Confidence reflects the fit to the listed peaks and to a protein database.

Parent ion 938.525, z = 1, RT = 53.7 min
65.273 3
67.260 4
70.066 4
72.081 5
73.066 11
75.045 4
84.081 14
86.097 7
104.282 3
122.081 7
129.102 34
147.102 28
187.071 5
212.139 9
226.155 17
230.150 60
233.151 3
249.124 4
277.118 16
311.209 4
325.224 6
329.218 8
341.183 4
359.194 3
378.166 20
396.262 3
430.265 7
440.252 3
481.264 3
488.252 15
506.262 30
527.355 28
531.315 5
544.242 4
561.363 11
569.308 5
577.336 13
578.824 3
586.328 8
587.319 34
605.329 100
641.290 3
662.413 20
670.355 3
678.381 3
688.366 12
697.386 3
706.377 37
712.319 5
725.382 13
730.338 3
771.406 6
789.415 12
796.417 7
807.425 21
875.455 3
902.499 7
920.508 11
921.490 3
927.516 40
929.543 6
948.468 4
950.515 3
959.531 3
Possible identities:
- FETKVTTL	90%
Modified residues: none
Formula: C43H71N9O14
Calculated monoisotopic mass: 937.5120 Da
Stretches of unproven order: F1-E2
Annotation: 72.08 imm. V, 84.08 imm. K-NH3, 86.10 imm. L/I, 212.14 int TK-H2O, 230.15 int TK, 233.15 y2, 249.12 a2, 277.12 b2, 311.21 int TKV-H2O, 329.22 int TKV, 341.18 int ETK-H2O, 359.19 int ETK, 378.17 b3, 430.27 int TKVT, 488.25 b4-H2O, 506.26 b4, 561.36 y5, 577.34 a5, 587.32 b5-H2O, 605.33 b5, 662.41 y6, 678.38 a6, 688.37 b6-H2O, 706.38 b6, 789.42 b7-H2O, 807.43 b7, 920.51 precursor-H2O, 921.49 precursor-NH3

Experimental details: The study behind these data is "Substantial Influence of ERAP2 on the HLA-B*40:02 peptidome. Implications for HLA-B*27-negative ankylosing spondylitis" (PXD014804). Sample origin: Homo sapiens. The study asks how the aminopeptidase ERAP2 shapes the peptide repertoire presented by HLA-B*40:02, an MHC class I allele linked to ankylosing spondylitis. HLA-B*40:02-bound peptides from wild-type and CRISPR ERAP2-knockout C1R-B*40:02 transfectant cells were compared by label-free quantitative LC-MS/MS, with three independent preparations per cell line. Sample details: strain: HMy2.C1R transfected with HLA-B*40:02; material: B lymphoblastoid cells; extract: HLA class I-bound peptides (W6/32 immunoaffinity, acid elution). Enzyme: none (no digestion step). Measured on Q Exactive (HCD).